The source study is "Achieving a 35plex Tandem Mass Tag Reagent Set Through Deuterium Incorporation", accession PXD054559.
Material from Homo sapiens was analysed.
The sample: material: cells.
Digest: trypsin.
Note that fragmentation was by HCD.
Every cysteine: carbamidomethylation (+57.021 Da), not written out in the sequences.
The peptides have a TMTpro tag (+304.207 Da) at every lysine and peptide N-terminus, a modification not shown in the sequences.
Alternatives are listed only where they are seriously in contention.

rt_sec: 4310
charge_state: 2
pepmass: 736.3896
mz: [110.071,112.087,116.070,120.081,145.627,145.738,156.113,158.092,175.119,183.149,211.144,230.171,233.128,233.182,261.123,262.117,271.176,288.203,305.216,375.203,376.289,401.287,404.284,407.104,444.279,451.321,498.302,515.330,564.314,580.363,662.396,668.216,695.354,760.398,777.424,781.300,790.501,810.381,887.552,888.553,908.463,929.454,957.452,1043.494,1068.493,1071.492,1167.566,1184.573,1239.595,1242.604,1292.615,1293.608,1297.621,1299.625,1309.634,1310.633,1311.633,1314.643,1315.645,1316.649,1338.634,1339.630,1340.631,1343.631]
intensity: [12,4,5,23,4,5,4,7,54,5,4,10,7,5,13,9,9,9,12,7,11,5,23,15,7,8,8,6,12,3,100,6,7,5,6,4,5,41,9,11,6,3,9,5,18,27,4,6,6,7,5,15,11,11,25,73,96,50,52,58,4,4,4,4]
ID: VCMDFNIIR
Assignment confidence: secure
Molecular formula: C58[13C]7H107N15[15N]2O17S2
Precursor error: -0.1 ppm
Matched intensity: 44%
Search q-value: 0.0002
Order taken from the database: none
Assignments: 112.087 -> Imm-R-NH3, 120.081 -> Imm-F, 158.092 -> y(1)-NH3, 175.119 -> y(1), 271.176 -> y(2)-NH3, 288.203 -> y(2), 305.216 -> intact tag, 375.203 -> int FNI, 376.289 -> a(1), 401.287 -> y(3), 404.284 -> b(1), 407.104 -> int CMD, 498.302 -> y(4)-NH3, 515.330 -> y(4), 564.314 -> b(2), 662.396 -> y(5), 695.354 -> b(3), 760.398 -> y(6)-NH3, 777.424 -> y(6), 810.381 -> b(4), 908.463 -> y(7), 929.454 -> a(5), 957.452 -> b(5), 1043.494 -> a(6), 1068.493 -> y(8), 1071.492 -> b(6), 1184.573 -> b(7)